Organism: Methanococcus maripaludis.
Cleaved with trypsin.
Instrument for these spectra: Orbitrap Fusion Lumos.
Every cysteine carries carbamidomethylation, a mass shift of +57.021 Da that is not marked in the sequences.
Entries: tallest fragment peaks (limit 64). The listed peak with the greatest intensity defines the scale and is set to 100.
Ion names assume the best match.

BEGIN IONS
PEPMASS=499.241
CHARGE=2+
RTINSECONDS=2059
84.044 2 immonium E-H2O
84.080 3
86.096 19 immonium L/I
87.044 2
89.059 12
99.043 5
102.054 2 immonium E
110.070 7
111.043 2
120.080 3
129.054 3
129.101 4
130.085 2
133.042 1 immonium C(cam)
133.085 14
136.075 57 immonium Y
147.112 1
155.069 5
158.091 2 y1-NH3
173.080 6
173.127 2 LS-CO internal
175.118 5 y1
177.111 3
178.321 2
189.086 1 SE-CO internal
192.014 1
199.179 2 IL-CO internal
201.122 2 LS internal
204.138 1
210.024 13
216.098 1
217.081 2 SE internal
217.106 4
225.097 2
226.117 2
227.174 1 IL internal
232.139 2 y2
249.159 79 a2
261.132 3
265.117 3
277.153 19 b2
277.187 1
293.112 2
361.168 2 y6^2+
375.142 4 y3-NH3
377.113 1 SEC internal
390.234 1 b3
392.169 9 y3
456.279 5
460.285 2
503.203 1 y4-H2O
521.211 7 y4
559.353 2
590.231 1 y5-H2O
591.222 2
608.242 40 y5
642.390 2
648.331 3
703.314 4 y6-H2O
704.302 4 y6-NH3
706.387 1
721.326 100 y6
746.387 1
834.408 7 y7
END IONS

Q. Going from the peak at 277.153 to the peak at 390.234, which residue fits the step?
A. The interval measures 113.081 and matches leucine or isoleucine (L/I), residue mass 113.084.

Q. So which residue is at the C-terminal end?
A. Arginine, symbol R.

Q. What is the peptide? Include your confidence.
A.
#1 YILSECGR (0.99)